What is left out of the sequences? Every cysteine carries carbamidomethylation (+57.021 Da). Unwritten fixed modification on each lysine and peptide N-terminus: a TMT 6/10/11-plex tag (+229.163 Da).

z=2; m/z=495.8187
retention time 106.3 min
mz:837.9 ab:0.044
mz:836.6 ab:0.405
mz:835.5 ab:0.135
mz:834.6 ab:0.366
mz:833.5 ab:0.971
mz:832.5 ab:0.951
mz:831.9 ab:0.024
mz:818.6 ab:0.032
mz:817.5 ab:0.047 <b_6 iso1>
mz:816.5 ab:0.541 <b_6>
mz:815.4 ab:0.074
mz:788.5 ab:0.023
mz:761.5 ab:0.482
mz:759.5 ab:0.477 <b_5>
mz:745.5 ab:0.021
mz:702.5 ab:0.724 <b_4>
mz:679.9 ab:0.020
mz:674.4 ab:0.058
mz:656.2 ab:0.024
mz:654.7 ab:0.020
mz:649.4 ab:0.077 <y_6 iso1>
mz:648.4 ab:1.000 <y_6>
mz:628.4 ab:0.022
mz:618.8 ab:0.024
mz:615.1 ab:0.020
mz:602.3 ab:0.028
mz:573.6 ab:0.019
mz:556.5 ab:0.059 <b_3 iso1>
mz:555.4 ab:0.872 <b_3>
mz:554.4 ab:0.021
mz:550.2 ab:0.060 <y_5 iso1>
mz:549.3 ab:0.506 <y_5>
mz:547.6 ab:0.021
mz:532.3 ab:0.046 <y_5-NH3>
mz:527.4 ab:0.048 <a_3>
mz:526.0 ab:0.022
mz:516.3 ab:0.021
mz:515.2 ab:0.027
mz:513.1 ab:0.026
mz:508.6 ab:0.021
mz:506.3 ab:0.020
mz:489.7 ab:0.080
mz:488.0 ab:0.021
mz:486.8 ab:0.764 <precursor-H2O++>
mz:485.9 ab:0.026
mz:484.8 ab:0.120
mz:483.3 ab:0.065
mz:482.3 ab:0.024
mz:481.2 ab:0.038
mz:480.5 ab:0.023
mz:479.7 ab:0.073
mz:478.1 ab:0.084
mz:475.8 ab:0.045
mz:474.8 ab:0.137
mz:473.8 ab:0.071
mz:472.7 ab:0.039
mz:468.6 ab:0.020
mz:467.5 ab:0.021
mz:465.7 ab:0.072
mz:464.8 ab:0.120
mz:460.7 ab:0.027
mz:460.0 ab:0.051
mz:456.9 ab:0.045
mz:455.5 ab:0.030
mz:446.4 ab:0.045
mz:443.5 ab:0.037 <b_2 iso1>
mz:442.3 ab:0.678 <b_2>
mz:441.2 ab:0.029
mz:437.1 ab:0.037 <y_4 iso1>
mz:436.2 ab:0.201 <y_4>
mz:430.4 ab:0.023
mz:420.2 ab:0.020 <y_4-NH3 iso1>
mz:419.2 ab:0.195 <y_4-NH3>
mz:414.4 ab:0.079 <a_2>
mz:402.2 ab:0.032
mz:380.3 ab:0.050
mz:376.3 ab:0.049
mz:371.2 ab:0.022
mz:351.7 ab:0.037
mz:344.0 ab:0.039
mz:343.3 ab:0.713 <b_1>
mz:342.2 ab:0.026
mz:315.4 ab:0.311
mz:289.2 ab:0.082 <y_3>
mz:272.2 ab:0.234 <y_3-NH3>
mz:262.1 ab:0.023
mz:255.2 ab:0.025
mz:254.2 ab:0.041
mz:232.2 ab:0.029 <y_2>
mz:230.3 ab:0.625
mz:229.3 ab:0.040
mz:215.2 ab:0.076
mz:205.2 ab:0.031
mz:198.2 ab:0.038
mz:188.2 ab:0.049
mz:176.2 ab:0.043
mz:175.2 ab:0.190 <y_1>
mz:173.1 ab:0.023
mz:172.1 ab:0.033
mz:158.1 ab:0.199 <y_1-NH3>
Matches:
1) IVLFGGR [low]
2) LVLFGGR [very low]
3) LVIFGGR [very low]
Mass alone cannot separate the I and L versions.
Precursor neutral mass: 989.623 Da

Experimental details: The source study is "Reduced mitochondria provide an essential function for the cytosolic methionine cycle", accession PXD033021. Source organism: Paratrimastix pyriformis. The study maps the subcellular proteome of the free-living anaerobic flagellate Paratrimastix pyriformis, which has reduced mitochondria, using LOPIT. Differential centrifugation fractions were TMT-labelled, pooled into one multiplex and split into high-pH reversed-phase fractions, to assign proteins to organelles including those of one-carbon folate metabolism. The sample: material: cells; tmt channels: differential centrifugation subcellular fractions (LOPIT). Protease for the digest: trypsin. Precursors were fragmented using CID; instrument: Orbitrap Fusion. The fragment scans are low resolution (about ±0.5 m/z).